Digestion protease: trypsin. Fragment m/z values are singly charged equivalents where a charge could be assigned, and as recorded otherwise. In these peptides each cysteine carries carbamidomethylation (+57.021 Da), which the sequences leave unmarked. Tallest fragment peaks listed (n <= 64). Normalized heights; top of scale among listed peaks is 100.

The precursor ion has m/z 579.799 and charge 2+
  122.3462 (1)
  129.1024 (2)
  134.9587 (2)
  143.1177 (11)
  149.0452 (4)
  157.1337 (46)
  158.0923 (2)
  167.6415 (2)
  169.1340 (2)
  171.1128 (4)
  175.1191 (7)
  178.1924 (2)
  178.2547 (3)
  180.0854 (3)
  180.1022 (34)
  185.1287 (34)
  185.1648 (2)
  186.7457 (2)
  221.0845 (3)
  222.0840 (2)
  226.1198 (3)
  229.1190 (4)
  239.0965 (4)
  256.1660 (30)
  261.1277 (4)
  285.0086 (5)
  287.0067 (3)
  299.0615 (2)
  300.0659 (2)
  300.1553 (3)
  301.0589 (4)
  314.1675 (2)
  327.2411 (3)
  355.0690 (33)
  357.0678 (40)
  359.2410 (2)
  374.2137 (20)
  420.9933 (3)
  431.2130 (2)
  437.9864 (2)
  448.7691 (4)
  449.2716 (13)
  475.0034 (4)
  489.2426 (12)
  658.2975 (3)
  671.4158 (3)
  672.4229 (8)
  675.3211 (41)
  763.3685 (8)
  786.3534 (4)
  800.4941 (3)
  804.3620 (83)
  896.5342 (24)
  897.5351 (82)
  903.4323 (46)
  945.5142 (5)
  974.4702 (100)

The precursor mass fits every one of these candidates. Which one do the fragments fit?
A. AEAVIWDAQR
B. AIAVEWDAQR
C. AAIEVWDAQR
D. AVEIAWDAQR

Which one? B, AIAVEWDAQR.

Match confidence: 99%
Marked peaks: 143.1177 [internal-AV-CO], 157.1337 [a2], 158.0923 [y1-NH3], 171.1128 [internal-AV], 175.1191 [y1], 185.1287 [b2], 229.1190 [internal-VE], 256.1660 [b3], 300.1553 [internal-AVE], 374.2137 [y3], 489.2426 [y4], 658.2975 [y5-NH3], 675.3211 [y5], 786.3534 [y6-H2O], 804.3620 [y6], 903.4323 [y7], 974.4702 [y8]